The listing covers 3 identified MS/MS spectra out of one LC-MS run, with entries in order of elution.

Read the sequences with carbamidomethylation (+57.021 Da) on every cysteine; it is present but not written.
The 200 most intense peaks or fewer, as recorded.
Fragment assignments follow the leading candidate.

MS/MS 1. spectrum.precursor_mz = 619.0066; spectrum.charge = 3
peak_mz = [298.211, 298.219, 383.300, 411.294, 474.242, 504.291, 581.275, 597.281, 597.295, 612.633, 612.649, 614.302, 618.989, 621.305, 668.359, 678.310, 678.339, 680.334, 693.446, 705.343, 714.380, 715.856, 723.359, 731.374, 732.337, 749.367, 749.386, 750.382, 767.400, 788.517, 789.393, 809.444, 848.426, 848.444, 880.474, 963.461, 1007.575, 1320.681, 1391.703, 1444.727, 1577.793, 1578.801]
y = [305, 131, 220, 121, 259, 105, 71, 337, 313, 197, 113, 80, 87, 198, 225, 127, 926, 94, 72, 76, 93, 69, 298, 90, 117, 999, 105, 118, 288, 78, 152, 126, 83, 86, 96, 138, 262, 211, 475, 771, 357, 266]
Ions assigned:
mz,ion
474.242,y4
621.305,y5
678.339,y6
749.367,y7
848.444,y8
963.461,y9
1444.727,y14
298.211,b3
411.294,b4
1007.575,b10
732.337,y7-NH3
383.300,a4
Sequence: IAILPPSLSDVAGFNQGR
Chance of being right: 90%
Monoisotopic mass: 1853.9999 Da; Bonds covered: 8 of 17; Residues the ladder does not order: I1-I3, P5-S9, N15-R18

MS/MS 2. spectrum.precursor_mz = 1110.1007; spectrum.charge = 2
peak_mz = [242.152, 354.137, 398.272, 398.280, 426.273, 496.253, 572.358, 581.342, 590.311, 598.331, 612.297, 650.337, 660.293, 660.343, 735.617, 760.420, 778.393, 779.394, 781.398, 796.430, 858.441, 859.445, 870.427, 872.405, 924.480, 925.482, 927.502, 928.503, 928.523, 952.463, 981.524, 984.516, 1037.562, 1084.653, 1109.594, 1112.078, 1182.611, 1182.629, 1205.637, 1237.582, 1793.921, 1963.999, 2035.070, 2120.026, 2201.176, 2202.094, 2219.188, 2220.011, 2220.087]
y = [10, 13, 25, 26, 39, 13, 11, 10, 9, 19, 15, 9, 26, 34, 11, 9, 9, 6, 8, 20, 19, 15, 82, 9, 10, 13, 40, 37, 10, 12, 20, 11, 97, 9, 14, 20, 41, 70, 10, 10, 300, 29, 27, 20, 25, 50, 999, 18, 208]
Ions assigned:
mz,ion
660.343,y5
927.502,y8
1182.629,y11
1793.921,y17
1963.999,y19
2035.070,y20
426.273,b5
796.430,b9
924.480,b10
1037.562,b11
1205.637,b13
2219.188,precursor
242.152,internal LAG
612.297,internal PGSEQL
928.503,y8 isotope
Sequence: ALAGLPGSEQLPASPAVAIWDR
Chance of being right: 90%
Monoisotopic mass: 2218.1746 Da; Bonds covered: 9 of 21; Residues the ladder does not order: A1-L2, G4-L5, P6-E9, P12-A13, P15-V17, A18-R22

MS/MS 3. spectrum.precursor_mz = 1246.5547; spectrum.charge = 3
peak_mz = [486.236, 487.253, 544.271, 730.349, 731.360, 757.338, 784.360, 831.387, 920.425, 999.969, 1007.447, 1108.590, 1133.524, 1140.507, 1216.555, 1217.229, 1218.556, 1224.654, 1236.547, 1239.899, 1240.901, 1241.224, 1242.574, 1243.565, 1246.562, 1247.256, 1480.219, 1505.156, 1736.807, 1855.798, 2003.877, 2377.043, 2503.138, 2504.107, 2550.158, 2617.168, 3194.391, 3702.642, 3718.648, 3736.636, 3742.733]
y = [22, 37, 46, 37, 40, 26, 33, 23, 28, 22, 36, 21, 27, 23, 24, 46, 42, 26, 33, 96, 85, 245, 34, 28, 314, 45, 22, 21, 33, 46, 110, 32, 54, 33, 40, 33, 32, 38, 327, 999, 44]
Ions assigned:
mz,ion
487.253,y4
544.271,y5
920.425,y8
1007.447,y9
757.338,y13++
1855.798,y16
2503.138,y22
2617.168,y23
486.236,b5
730.349,b7
3194.391,b28
1218.556,b11-NH3
2550.158,b23-H2O
1246.562,precursor+++
Sequence: VNGNTPFDYINQGDSIFLDNSQQYSDFNGPNEK
Chance of being right: 90%
Monoisotopic mass: 3736.6554 Da; Bonds covered: 10 of 32; Residues the ladder does not order: V1-T5, P6-F7, D8-I10, Q12-F17, L18-N20, S21-Y24, D26-N28, P30-K33

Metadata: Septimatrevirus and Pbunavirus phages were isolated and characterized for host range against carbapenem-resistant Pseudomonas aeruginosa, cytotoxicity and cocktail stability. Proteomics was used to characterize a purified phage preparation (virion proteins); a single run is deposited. Digestion was done with trypsin. The mass spectrometer used for acquisition was timsTOF HT.